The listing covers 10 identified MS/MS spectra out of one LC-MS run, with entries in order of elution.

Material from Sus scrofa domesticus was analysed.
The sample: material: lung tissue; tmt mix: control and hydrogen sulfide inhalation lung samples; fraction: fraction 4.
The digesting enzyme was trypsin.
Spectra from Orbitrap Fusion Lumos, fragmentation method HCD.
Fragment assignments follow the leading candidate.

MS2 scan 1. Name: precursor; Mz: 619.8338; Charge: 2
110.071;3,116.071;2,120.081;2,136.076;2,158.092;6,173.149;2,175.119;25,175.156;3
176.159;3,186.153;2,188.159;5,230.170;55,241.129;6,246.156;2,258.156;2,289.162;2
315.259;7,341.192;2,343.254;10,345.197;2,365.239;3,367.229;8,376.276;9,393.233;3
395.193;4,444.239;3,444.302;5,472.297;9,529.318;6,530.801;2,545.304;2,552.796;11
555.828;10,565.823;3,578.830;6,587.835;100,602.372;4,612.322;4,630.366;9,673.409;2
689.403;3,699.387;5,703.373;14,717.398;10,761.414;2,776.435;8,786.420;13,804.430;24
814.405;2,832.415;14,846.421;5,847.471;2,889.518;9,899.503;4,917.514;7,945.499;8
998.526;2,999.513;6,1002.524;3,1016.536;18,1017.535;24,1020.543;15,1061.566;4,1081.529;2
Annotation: y1 +R = 175.119 | b1 +(tmt)-L = 343.254 | b2 +E = 472.297 | b3 +G = 529.318 | b4 +T = 630.366 | b5 +S = 717.398 | b6 +S = 804.430 | b7 +L = 917.514 | y1-17 = 158.092 | y2-64 = 258.156 | y5-64 = 545.304 | y7-64 = 703.373 | y8-64 = 832.415 | b5-18 = 699.387 | b6-18 = 786.420 | b7-18 = 899.503 | a1 = 315.259 | a2 = 444.302 | a4 = 602.372 | a5 = 689.403 | a6 = 776.435 | a7 = 889.518 | precursor-64^2 = 587.835 | intact tag = 230.170
Best hit: (tmt)-LEGTSSLM(ox)R, secure, 99%
Elemental formula: C48[13C]4H92N13[15N]O18S
Intensity explained: 64%
Bond coverage: 8 of 8

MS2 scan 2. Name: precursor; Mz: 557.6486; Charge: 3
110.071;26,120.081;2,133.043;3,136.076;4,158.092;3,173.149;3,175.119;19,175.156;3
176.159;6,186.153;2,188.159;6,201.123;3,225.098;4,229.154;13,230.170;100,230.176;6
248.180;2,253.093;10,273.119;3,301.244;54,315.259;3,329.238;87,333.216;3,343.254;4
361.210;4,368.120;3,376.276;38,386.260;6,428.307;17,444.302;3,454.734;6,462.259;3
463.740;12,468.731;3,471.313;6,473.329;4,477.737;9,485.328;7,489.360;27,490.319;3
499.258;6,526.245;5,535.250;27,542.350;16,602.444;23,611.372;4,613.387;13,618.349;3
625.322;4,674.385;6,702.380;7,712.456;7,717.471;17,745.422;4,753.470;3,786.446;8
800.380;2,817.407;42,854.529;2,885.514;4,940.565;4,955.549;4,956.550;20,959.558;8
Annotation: y1 +K(tmt) = 376.276 | y2 +L = 489.360 | y3 +L = 602.444 | y4 +D = 717.471 | y5 +H = 854.529 | b1 +(tmt)-V = 329.238 | b2 +V = 428.307 | b3 +N = 542.350 | b4 +C(cam) = 702.380 | b5 +D = 817.407 | b6^2 +H = 477.737 | b7^2 +D = 535.250 | b5-17 = 800.380 | b6-18^2 = 468.731 | b7-18^2 = 526.245 | a1 = 301.244 | a4 = 674.385 | DH-28 internal = 225.098 | DH internal = 253.093 | DHD internal = 368.120 | Imm-H = 110.071 | Imm-C(cam) = 133.043 | intact tag = 230.170
Best hit: (tmt)-VVNC(cam)DHDLLK(tmt), secure, 99%
Elemental formula: C67[13C]8H125N17[15N]2O21S
Intensity explained: 70%
Bond coverage: 9 of 9
Probable second peptide in the scan: (tmt)-VGVQVLDR [z=2] - y1 = 175.119 | b2 = 386.260 | b3 = 485.328 | b4 = 613.387 | b5 = 712.456 | y7 = 786.446 | b7 = 940.565

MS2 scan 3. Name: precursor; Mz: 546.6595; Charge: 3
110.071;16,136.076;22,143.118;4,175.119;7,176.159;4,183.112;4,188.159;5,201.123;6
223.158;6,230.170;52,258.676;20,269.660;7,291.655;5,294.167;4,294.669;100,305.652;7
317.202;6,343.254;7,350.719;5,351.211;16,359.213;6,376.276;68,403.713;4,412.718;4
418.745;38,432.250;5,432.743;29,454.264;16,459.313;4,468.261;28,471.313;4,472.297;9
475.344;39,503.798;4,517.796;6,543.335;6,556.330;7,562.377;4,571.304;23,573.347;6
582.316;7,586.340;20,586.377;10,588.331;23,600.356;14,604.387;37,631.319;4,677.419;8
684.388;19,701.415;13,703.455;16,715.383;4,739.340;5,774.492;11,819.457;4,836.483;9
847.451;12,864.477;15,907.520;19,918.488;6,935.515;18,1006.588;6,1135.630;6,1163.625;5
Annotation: y1 +K(tmt) = 376.276 | y2 +V = 475.344 | y3 +E = 604.387 | y4 +V = 703.455 | y5 +A = 774.492 | b3 +(tmt)-RSD = 588.331 | b3^2 = 294.669 | b4 +L = 701.415 | b4^2 = 351.211 | b5 +Y = 864.477 | b5^2 = 432.743 | b6 +A = 935.515 | b6^2 = 468.261 | b7^2 +V = 517.796 | b8 +E = 1163.625 | b8^2 = 582.316 | y3-18 = 586.377 | b3-17 = 571.304 | b4-17 = 684.388 | b5-17 = 847.451 | b6-17 = 918.488 | a5 = 836.483 | a6 = 907.520 | a8 = 1135.630 | Imm-Y = 136.076 | intact tag = 230.170
Best hit: (tmt)-RSDLYAVEVK(tmt), secure, 99%
Elemental formula: C68[13C]8H126N16[15N]2O21
Intensity explained: 67%
Bond coverage: 7 of 9

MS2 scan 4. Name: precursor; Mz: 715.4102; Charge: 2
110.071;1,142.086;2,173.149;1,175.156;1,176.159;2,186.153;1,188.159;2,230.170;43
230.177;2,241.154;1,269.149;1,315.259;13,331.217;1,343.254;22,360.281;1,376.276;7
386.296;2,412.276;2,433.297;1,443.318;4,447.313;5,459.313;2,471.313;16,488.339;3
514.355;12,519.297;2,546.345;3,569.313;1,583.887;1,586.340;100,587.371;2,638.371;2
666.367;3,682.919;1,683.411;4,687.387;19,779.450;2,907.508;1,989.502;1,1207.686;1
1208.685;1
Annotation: y1 +K(tmt) = 376.276 | b1 +(tmt)-T = 331.217 | b3 +TS = 519.297 | b4 +F = 666.367 | b5 +I = 779.450 | b6 +Q = 907.508 | y2-64 = 459.313 | y3-64 = 587.371 | a4 = 638.371 | precursor-64^2 = 683.411 | intact tag = 230.170
Best hit: (tmt)-TTSFIQM(ox)K(tmt), probable, 90%
Elemental formula: C58[13C]8H110N12[15N]2O18S
Intensity explained: 23%
Bond coverage: 6 of 7

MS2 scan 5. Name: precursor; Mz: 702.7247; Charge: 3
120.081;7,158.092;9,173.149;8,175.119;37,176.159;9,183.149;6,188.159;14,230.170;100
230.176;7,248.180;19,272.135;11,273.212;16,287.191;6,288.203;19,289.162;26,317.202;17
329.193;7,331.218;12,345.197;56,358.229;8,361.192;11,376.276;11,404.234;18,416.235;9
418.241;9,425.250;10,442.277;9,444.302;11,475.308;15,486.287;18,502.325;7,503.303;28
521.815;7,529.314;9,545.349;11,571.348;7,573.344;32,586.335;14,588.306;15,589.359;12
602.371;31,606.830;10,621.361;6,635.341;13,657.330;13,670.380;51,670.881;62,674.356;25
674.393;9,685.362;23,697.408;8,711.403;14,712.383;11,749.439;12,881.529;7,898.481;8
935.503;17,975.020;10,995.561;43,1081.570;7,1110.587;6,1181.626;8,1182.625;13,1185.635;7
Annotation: y1 +R = 175.119 | y2 +N = 289.162 | y5 +VAE = 588.306 | y6 +P = 685.362 | y7^2 +K(tmt) = 521.815 | y8^2 +E = 586.335 | b1 +(tmt)-S = 317.202 | b2 +S = 404.234 | b3 +V = 503.303 | b4 +V = 602.371 | b5 +F = 749.439 | b7 +AD = 935.503 | b9^2 +EK(tmt) = 711.403 | y1-17 = 158.092 | y2-17 = 272.135 | y9-17^2 = 635.341 | a3 = 475.308 | Imm-F = 120.081 | intact tag = 230.170
Best hit: (tmt)-SSVVFADEK(tmt)PVAENR, secure, 99%
Elemental formula: C87[13C]8H154N22[15N]2O29
Intensity explained: 39%
Bond coverage: 11 of 14
Organism: Sus scrofa

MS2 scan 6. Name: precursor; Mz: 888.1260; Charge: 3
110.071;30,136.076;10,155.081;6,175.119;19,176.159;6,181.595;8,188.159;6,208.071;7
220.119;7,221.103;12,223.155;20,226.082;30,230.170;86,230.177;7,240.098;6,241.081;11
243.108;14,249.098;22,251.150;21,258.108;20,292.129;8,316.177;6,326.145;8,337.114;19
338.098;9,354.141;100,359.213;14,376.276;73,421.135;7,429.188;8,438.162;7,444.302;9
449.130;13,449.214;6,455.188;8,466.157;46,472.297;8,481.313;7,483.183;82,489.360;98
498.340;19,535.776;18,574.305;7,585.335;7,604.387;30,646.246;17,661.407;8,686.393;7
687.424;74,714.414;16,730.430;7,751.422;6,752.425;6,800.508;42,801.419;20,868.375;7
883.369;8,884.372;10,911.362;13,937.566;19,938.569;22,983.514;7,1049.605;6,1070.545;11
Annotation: y1 +R = 175.119 | y4 +PLI = 498.340 | y6 +SE = 714.414 | y9 +PGD = 983.514 | b3 +(tmt)-TQD = 574.305 | b8 = 1070.545 | b8^2 = 535.776 | y4-17 = 481.313 | intact tag = 230.170
Best hit: (tmt)-TQDRPGADAPSPGLSPGDSEPLIR, probable, 90%
Elemental formula: C110[13C]4H185N32[15N]O40
Intensity explained: 15%
Bond coverage: 6 of 23

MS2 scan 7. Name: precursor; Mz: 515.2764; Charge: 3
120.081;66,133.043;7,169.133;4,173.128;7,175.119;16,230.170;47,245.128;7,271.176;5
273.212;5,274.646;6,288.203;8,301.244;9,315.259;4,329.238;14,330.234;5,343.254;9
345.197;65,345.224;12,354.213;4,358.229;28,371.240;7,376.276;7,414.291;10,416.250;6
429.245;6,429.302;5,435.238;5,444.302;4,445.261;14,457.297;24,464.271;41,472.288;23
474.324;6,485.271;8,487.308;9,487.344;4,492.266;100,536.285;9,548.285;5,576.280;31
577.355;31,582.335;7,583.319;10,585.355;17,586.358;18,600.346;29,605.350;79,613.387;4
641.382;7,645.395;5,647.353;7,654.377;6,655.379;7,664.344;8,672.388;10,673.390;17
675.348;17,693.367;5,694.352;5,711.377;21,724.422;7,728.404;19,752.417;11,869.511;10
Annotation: y1 +R = 175.119 | y2 +L = 288.203 | y3 +M(ox) = 435.238 | y4 +T = 536.285 | y5 +Q = 664.344 | b1 +(tmt)-D = 345.197 | b2 +F = 492.266 | b3 +L = 605.350 | b4 +F = 752.417 | y2-17 = 271.176 | y3-64 = 371.240 | y4-64 = 472.288 | y5-64 = 600.346 | y6-64 = 728.404 | a2 = 464.271 | a3 = 577.355 | a4 = 724.422 | Imm-F = 120.081 | intact tag = 230.170
Best hit: (tmt)-DFLFQQTM(ox)LR, secure, 99%
Elemental formula: C67[13C]4H111N16[15N]O19S
Intensity explained: 57%
Bond coverage: 9 of 9
Organism: Sus scrofa

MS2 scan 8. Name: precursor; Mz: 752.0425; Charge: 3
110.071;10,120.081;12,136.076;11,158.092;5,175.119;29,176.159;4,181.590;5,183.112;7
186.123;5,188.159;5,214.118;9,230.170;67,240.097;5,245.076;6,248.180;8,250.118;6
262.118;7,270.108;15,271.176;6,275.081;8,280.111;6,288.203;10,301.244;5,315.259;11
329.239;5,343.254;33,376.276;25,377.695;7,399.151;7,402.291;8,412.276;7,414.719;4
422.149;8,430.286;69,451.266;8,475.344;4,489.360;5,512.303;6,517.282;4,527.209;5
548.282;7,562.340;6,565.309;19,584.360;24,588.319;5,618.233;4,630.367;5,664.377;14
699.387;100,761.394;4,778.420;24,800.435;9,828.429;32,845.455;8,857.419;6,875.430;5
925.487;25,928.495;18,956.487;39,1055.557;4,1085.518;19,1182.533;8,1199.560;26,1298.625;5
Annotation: y1 +R = 175.119 | y2 +L = 288.203 | y3 +Y = 451.266 | y4 +N = 565.309 | y5 +V = 664.377 | y6 +N = 778.420 | y7 +F = 925.487 | y8 +C(cam) = 1085.518 | y9 +N = 1199.560 | y10 +V = 1298.625 | b1 +(tmt)-L = 343.254 | b2 +S = 430.286 | b4 +PG = 584.360 | b5 +D = 699.387 | b6 +E = 828.429 | b7 +Q = 956.487 | b8 +V = 1055.557 | y1-17 = 158.092 | y2-17 = 271.176 | y4-17 = 548.282 | y6-17 = 761.394 | y9-17 = 1182.533 | b2-18 = 412.276 | a1 = 315.259 | a2 = 402.291 | a6 = 800.435 | a7 = 928.495 | VN-28 internal = 186.123 | VN internal = 214.118 | DE internal = 245.076 | FN internal = 262.118 | PGD internal = 270.108 | NC(cam) internal = 275.081 | PGDE internal = 399.151 | NC(cam)F internal = 422.149 | PGDEQ internal = 527.209 | Imm-F = 120.081 | Imm-Y = 136.076 | intact tag = 230.170
Best hit: (tmt)-LSPGDEQVNC(cam)FNVNYLR, secure, 99%
Elemental formula: C95[13C]4H153N26[15N]O31S
Intensity explained: 82%
Bond coverage: 15 of 16
Organism: Sus scrofa

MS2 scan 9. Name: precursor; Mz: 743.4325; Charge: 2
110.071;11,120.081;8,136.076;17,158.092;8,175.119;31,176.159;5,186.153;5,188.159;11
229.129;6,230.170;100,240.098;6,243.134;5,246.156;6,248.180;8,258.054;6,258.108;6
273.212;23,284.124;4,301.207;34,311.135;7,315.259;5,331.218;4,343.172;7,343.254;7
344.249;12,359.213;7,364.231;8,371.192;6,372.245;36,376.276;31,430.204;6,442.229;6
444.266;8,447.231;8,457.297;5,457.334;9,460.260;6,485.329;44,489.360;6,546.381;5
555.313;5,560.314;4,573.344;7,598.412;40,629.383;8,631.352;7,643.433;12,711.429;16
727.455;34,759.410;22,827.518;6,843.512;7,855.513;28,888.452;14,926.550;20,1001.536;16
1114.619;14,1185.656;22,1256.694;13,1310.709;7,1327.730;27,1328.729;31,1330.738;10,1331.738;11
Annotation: y1 +R = 175.119 | y2 +A = 246.156 | y4 +SN = 447.231 | y5 +L = 560.314 | y6 +A = 631.352 | y7 +Q = 759.410 | y8 +E = 888.452 | y9 +L = 1001.536 | y10 +L = 1114.619 | y11 +A = 1185.656 | b1 +(tmt)-A = 301.207 | b2 +A = 372.245 | b3 +L = 485.329 | b4 +L = 598.412 | b5 +E = 727.455 | b6 +Q = 855.513 | b7 +A = 926.550 | y1-17 = 158.092 | y2-17 = 229.129 | y3-17 = 343.172 | y4-17 = 430.204 | a1 = 273.212 | a2 = 344.249 | a3 = 457.334 | a6 = 827.518 | EQ-18 internal = 240.098 | LE internal = 243.134 | EQ internal = 258.108 | LEQ internal = 371.192 | LEQA internal = 442.229 | intact tag = 230.170
Best hit: (tmt)-AALLEQALSNAR, secure, 99%
Elemental formula: C61[13C]4H113N18[15N]O20
Intensity explained: 64%
Bond coverage: 10 of 11

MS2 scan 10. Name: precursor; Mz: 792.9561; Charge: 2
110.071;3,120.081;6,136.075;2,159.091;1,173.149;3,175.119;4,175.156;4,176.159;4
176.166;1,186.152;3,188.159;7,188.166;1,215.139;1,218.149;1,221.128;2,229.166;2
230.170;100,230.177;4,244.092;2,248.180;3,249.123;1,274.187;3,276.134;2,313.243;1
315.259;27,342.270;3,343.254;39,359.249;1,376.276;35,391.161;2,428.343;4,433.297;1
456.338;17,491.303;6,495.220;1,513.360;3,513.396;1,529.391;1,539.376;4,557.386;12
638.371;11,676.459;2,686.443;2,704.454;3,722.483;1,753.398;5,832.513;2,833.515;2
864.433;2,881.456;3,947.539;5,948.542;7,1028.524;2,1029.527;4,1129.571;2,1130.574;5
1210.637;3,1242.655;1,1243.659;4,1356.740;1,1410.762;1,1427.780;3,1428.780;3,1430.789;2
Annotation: y1 +K(tmt) = 376.276 | y2 +D = 491.303 | y3 +F = 638.371 | y4 +D = 753.398 | y5 +Q = 881.456 | y6 +F = 1028.524 | y7 +T = 1129.571 | y8 +I = 1242.655 | b1 +(tmt)-I = 343.254 | b2 +I = 456.338 | b3 +T = 557.386 | b4 +F = 704.454 | b5 +Q = 832.513 | b6 +D = 947.539 | y1-17 = 359.249 | y5-17 = 864.433 | b3-18 = 539.376 | b4-18 = 686.443 | a1 = 315.259 | a2 = 428.343 | a3 = 529.391 | a4 = 676.459 | IT internal = 215.139 | TF-28 internal = 221.128 | QD internal = 244.092 | TF internal = 249.123 | FQ internal = 276.134 | FQD internal = 391.161 | Imm-F = 120.081 | intact tag = 230.170
Best hit: (tmt)-IITFQDFDK(tmt), secure, 99%
Elemental formula: C69[13C]8H119N13[15N]2O20
Intensity explained: 76%
Bond coverage: 8 of 8